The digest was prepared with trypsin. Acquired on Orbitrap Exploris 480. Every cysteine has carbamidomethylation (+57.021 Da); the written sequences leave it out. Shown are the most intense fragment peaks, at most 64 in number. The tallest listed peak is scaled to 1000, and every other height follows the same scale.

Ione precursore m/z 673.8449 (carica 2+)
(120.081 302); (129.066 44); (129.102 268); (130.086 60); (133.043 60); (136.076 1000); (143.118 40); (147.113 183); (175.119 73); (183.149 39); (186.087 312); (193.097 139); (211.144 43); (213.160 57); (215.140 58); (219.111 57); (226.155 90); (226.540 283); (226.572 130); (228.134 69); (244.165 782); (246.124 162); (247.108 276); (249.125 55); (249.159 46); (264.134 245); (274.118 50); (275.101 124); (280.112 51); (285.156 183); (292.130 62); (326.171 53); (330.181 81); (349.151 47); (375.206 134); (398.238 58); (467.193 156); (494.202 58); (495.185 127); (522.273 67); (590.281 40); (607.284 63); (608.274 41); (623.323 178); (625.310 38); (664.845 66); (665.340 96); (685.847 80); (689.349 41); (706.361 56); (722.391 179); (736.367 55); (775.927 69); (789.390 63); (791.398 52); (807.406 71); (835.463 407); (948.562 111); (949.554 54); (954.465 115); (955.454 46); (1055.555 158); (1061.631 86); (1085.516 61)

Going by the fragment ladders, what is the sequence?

The precursor m/z of 673.8449 at charge 2+ translates to a neutral mass of 1345.675 Da.

y series, read from the C-terminus, starting from water plus a proton (19.018):
y1 147.113: +128.095 = K
y2 244.165: +97.052 = P
y3 375.206: +131.041 = M
y4 522.273: +147.067 = F
y5 623.323: +101.050 = T
y6 722.391: +99.068 = V
y? 1055.555: +333.164 = a gap (could be F + W, in either order)
How far from the last y ion to MH+? 291.13 = a gap (could be Q + Y, in either order)

Take a proton (1.007) as the start and read the b series from the N-terminus:
b2 292.130: +291.123 = a gap (could be Q + Y, in either order)
b3 349.151: +57.021 = G

b 349.151 plus y 722.391 differs from the neutral mass plus two protons by 276.15 = a gap (could be L/I + Y, in either order)

These steps get as far as (291.123 Da)G(276.15 Da)VTFMPK, leaving the gaps open.

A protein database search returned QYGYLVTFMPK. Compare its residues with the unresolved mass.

- QY: calculated 291.122, observed 291.123
- YL: calculated 276.147, observed 276.15
The whole peptide comes to 1345.674 Da, against 1345.675 measured.

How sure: 0.99
Matched peaks:
m/z 136.076: imm(Y)
m/z 244.165: y2
m/z 120.081: imm(F)
m/z 129.102: y1-H2O
m/z 264.134: a2
m/z 147.113: y1
m/z 722.391: y6
m/z 623.323: y5
m/z 1055.555: y9
m/z 375.206: y3
m/z 495.185: b4-NH3
m/z 275.101: b2-NH3
m/z 954.465: b8-H2O
m/z 226.155: y2-H2O
m/z 807.406: b7-H2O
m/z 522.273: y4
m/z 664.845: precursor-H2O^2
m/z 607.284: b5-H2O
m/z 292.130: b2
m/z 1085.516: b9-H2O
m/z 130.086: y1-NH3
m/z 494.202: b4-H2O
m/z 213.160: internal-LV
m/z 706.361: b6-H2O
m/z 249.125: internal-TF
m/z 274.118: b2-H2O
m/z 349.151: b3
m/z 955.454: b8-NH3
m/z 608.274: b5-NH3